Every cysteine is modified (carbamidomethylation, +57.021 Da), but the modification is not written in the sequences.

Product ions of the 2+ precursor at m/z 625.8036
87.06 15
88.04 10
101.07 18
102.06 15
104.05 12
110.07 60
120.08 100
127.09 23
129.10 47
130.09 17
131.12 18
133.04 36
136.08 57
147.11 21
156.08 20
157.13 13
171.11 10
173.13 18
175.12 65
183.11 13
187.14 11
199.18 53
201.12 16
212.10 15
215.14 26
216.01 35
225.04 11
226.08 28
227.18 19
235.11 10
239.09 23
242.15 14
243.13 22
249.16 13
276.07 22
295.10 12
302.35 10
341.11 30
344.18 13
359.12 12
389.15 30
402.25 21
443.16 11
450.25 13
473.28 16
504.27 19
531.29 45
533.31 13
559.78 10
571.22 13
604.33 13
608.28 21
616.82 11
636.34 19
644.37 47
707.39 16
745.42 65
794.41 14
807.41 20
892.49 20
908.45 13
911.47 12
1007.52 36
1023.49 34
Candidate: ENDFTIEQVR
Match confidence: firm
Alternatives: none in contention
Modifications: none; Monoisotopic mass: 1249.5939 Da; Precursor error: -1.0 ppm; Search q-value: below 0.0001; Precursor neutral mass: 1249.593 Da
Ions assigned: immonium N = 87.06 | immonium D = 88.04 | immonium Q = 101.07 | a1 = 102.06 | immonium F = 120.08 | y1 = 175.12 | b2-H2O = 226.08 | b3-H2O = 341.11 | TIE internal = 344.18 | b3 = 359.12 | y3 = 402.25 | y8^2 = 504.27 | y4 = 531.29 | y5 = 644.37 | y6 = 745.42 | y7 = 892.49 | y8 = 1007.52
Probably co-isolated: LLDNSAYALNR [z=2] - b2 = 227.18 | y4 = 473.28 | y5 = 636.34 | y6 = 707.39 | y7 = 794.41 | y8 = 908.45 | y9 = 1023.49

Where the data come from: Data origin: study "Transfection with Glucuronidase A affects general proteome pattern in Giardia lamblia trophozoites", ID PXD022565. The sample derives from Giardia duodenalis assemblage B. Recorded for this sample: strain: WBC6; material: trophozoites; genotype: wild type (untransfected); medium: modified TYI-S-33. Proteins were proteolysed with trypsin. Peptides were fragmented with HCD and the spectra were recorded on Q Exactive HF.